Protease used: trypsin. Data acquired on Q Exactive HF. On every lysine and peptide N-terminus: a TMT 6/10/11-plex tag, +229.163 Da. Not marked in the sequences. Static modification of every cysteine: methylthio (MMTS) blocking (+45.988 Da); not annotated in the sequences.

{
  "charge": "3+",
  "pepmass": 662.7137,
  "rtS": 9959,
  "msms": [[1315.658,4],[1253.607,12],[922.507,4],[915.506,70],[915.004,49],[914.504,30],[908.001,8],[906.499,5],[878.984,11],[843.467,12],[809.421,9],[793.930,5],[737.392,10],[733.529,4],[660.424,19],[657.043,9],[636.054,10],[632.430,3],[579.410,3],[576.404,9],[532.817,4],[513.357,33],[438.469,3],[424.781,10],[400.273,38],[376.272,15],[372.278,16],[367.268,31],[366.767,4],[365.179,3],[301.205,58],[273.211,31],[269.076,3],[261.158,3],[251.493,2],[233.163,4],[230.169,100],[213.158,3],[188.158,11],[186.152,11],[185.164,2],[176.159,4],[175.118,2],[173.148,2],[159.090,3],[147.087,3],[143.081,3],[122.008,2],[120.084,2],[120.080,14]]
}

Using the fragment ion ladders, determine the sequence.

Neutral mass 1985.119 Da (precursor m/z 662.7137, 3+).

b series, read from the N-terminus, beginning at a proton (1.007):
b1 301.205: +300.198 = A with the terminal +229.16
b2 400.273: +99.068 = V
b3 513.357: +113.084 = L/I
b4 660.424: +147.067 = F
b5 809.421: +148.997 = C(+45.99)
b6 922.507: +113.086 = L/I
b? 1253.607: +331.100 = a stretch of undetermined residues
Delta mass, final b ion to full peptide (MH+ minus water): 714.51 = a mass that would fit K(+229.16) + K(+229.16)

Reading, N- to C-terminus: AVLFCL[331.100][714.51] (unresolved stretches are given as masses). Any L could be I.

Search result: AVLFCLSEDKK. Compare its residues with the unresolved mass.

331.100 = SED (calculated 331.102)
714.51 = K(tmt)K(tmt) (calculated 714.516)
Its calculated mass is 1985.130 Da, and the precursor gives 1985.119.

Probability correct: 99%
Ions assigned:
120.080 → imm F
185.164 → VL-CO internal
213.158 → VL internal
230.169 → whole tag
233.163 → LF-CO internal
261.158 → LF internal
273.211 → a1
301.205 → b1
367.268 → y2 2+
372.278 → a2
376.272 → y1
400.273 → b2
424.781 → y3 2+
513.357 → b3
532.817 → y5 2+
632.430 → a4
657.043 → p-NH3 3+
660.424 → b4
733.529 → y2
737.392 → y8 2+
793.930 → y9 2+
809.421 → b5
843.467 → y10 2+
922.507 → b6
1253.607 → b9